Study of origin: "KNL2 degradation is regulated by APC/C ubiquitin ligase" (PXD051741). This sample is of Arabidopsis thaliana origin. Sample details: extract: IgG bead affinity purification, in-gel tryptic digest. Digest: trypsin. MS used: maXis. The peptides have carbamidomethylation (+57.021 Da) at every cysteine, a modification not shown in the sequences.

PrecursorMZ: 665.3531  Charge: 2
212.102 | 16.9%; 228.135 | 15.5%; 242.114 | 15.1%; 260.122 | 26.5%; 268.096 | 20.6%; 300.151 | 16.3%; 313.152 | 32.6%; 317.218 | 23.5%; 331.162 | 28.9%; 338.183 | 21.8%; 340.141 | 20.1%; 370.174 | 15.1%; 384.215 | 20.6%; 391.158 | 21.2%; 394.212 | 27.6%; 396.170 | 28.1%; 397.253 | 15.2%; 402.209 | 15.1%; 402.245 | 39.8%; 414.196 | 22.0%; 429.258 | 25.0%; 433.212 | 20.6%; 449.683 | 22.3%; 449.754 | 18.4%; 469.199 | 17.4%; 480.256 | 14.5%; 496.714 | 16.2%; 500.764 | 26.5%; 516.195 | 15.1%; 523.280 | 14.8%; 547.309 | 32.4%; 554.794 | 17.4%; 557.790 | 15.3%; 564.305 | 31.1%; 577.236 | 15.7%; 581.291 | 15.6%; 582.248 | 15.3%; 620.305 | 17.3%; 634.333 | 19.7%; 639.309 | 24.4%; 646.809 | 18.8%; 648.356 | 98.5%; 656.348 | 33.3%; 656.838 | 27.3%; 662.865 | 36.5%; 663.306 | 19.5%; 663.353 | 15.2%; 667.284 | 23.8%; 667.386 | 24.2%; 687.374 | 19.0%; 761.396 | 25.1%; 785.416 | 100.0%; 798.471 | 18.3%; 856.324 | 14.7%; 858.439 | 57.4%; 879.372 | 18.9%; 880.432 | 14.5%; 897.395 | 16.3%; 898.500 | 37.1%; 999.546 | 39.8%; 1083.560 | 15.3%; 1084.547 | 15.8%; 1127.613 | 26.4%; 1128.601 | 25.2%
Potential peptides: {"TTGATIHTTEGLK": 0.99}
Chemical formula: C56H96N16O21
Calculated monoisotopic mass: 1328.6936 Da
Precursor error: -1.5 ppm
Bond coverage: 8 of 12
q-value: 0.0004
Measured neutral mass: 1328.692 Da
Peptide ends: one end was not made by the enzyme
Order not fixed by the main ion series: T9-E10, G11-K13
Assignments:
* 242.114 = b3-H2O
* 260.122 = b3
* 313.152 = b4-H2O
* 317.218 = y3
* 331.162 = b4
* 414.196 = b5-H2O
* 449.754 = y8 2+
* 547.309 = y5
* 564.305 = y11 2+
* 648.356 = y6
* 656.348 = precursor-H2O 2+
* 656.838 = precursor-NH3 2+
* 785.416 = y7
* 898.500 = y8
* 999.546 = y9
* 1127.613 = y11